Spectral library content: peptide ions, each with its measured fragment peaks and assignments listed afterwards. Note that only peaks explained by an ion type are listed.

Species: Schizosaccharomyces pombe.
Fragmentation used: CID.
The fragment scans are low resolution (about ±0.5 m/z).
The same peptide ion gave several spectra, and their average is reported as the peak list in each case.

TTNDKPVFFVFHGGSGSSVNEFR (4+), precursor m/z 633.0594
322.2	10	y2
451.3	10	y3
565.3	100	y4
566.3	19	y4 iso1
646.4	3	y5-H2O
655.8	19	b19+++
664.3	8	y5
736.9	16	b13-H2O++ or b21+++
751.5	5	y6
774.6	5	b14++
776.5	13	y21+++
814.1	4	y15++
817.9	4	b15++
846.7	14	b16++
890.2	20	b17++
924.6	78	b18-H2O++
933.6	44	b18++
974.2	10	b19-H2O++
983.2	15	b19++
Reliability: secure, 99%

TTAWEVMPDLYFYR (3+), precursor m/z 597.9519
338.2	3	y2
485.4	19	y3
486.2	4	y3 iso1
487.4	100	y7++
552.7	42	y8++
648.4	21	y4
649.4	6	y4 iso1
670.2	8	b6-H2O
688.2	31	b6
689.3	6	b6 iso1
761.5	3	y5
801.2	12	b7-H2O or b13-NH3++
819.3	21	b7
820.3	7	b7 iso1
876.3	3	y6
973.4	21	y7
974.5	7	y7 iso1
1031.5	5	b9
1144.6	4	b10
Reliability: secure, 99%

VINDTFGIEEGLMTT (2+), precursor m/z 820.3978
543.1	11	b5
651.0	13	y6
690.1	28	b6
762.1	16	y7-H2O
763.1	4	y7-H2O iso1
780.1	85	y7
842.2	12	b8-H2O
843.1	12	b8-NH3
860.2	100	b8
932.1	14	y9-H2O
950.1	25	y9
989.2	22	b9
1079.2	8	y10-H2O
1097.1	14	y10
1098.2	5	y10 iso1
1118.1	18	b10
1119.2	5	b10 iso1
1198.3	4	y11
1288.3	32	b12
1313.2	5	y12
1409.3	7	y13-H2O
1419.2	26	b13
1420.3	5	b13 iso1
Reliability: secure, 99%

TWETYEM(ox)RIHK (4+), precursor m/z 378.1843
136.1	15	Y immonium
288.3	10	b2
350.9	18	y5++
397.4	14	y3
398.4	3	y3 iso1
402.5	38	y9-H2O+++
415.4	100	y6++
496.9	26	y7++
500.3	14	b4-H2O
501.3	6	b4-H2O iso1
518.2	22	b4
519.2	6	b4 iso1
Reliability: secure, 99%

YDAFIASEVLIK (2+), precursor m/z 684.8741
260.2	6	y2
279.1	10	b2
350.1	11	b3
373.3	8	y3
469.2	10	a4
472.4	9	y4
479.2	5	b4-H2O
497.2	12	b4
582.3	8	a5
592.3	12	b5-H2O
601.4	10	y5
610.3	28	b5
611.3	3	b5 iso1
653.3	5	a6
663.3	11	b6-H2O
675.8	18	prec-H2O++
741.5	3	y7-H2O
750.3	4	b7-H2O
759.4	100	y7
760.5	10	y7 iso1
768.3	4	b7
872.5	63	y8
873.6	8	y8 iso1
897.3	6	b8
978.4	4	b9-H2O
996.4	9	b9
1019.6	22	y9
1020.5	5	y9 iso1
1090.6	21	y10
1109.5	16	b10
1110.6	3	b10 iso1
1204.5	7	b11-H2O
1222.5	25	b11
1223.5	5	b11 iso1
Reliability: secure, 99%

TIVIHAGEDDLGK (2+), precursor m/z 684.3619
215.1	11	b2
314.1	18	b3
317.3	17	y3
427.2	6	b4
432.3	12	y4
471.4	33	y9++
527.9	32	y10++
529.3	5	y5-H2O
536.3	9	a5
546.3	9	b5-H2O
547.3	11	y5
564.3	21	b5
565.2	6	b5 iso1
568.4	5	y11-H2O++
577.4	79	y11++
607.3	4	a6
617.4	11	b6-H2O
633.9	6	y12++
635.3	35	b6
636.4	9	b6 iso1
733.3	57	y7
734.3	15	y7 iso1
804.3	78	y8
805.4	21	y8 iso1
821.4	8	b8
923.3	8	y9-H2O
936.4	16	b9
937.4	7	b9 iso1
941.4	100	y9
942.4	33	y9 iso1
1051.5	28	b10
1052.4	11	b10 iso1
1054.4	36	y10
1055.5	14	y10 iso1
1153.5	19	y11
1154.5	10	y11 iso1
1164.5	13	b11
1165.5	7	b11 iso1
1221.4	7	b12
Reliability: secure, 99%